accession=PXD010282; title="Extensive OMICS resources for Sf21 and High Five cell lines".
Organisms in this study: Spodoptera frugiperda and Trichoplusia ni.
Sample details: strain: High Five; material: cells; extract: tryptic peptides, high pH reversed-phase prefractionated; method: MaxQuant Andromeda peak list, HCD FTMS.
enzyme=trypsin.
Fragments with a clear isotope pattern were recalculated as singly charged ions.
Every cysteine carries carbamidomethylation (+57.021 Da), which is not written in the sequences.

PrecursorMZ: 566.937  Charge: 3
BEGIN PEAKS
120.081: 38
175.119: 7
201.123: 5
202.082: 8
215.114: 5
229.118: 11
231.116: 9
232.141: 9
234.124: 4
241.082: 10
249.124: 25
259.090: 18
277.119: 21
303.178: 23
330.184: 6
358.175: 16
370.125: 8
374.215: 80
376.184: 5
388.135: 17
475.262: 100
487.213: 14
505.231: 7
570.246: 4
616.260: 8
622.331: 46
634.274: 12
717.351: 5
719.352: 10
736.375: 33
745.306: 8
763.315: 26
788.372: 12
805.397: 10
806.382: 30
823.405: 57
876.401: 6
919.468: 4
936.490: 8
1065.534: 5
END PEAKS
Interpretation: EFVEEEISNFTAAGR
Probability correct: 0.99
Formula: C74H111N19O27
Share of listed intensity explained: 93%
Peak labels: 120.081 immonium F; 175.119 y1; 201.123 int. IS; 202.082 int. SN; 215.114 y2-NH3; 229.118 int. VE; 232.141 y2; 241.082 int. EE-H2O; 249.124 a2; 259.090 int. EE; 277.119 b2; 303.178 y3; 358.175 b3-H2O; 370.125 int. EEE-H2O; 374.215 y4; 376.184 b3; 388.135 int. EEE; 475.262 y5; 505.231 b4; 616.260 b5-H2O; 622.331 y6; 634.274 b5; 719.352 y7-NH3; 736.375 y7; 745.306 b6-H2O; 763.315 b6; 805.397 y8-H2O; 806.382 y8-NH3; 823.405 y8; 876.401 b7; 919.468 y9-NH3; 936.490 y9; 1065.534 y10